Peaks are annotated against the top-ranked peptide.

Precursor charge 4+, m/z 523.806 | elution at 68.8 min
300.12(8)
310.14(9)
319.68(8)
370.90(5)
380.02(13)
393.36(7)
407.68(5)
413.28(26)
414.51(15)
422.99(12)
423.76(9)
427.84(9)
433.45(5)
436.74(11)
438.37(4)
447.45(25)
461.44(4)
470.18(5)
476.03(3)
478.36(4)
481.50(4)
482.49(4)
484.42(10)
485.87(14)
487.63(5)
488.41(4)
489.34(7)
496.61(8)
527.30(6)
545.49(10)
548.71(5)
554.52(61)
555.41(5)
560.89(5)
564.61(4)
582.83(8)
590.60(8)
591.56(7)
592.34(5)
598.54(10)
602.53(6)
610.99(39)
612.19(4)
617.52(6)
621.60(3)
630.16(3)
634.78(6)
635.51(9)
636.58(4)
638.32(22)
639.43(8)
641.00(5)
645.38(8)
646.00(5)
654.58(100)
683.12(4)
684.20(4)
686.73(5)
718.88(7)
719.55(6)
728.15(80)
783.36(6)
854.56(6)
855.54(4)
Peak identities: b2 = 300.12; b3 = 413.28; y11 3+ or b7 2+ = 436.74; y7 2+ = 447.45; b8-H2O 2+ = 484.42; y12 3+ = 485.87; y4 = 489.34; y9-H2O 2+ = 545.49; y9 2+ = 554.52; y15 3+ = 598.54; y10 2+ = 610.99; b5 = 638.32; b5 13C = 639.43; y11 2+ = 654.58; y12 2+ = 728.15
Top candidate: [Carbamidomethyl]-IELPQFSIVDYKLITKK (confidence 80%); IE[Carbamidomethyl]LPQFSIVDYKLITKK (confidence 5%)
The fragments leave the site open.
Precursor neutral mass: 2091.195 Da

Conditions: Species in the dataset: Mus musculus and Rattus norvegicus. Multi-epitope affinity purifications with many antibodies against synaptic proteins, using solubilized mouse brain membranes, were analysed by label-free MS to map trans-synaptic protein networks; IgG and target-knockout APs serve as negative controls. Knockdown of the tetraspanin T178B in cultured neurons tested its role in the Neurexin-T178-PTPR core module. Conditions of this sample: material: brain membrane fraction; treatment: affinity purification with anti-GBRA1; method: Orbitrap Elite, CID top10. The digestion used trypsin. Low-resolution MS/MS; allow 0.5 m/z on fragment masses.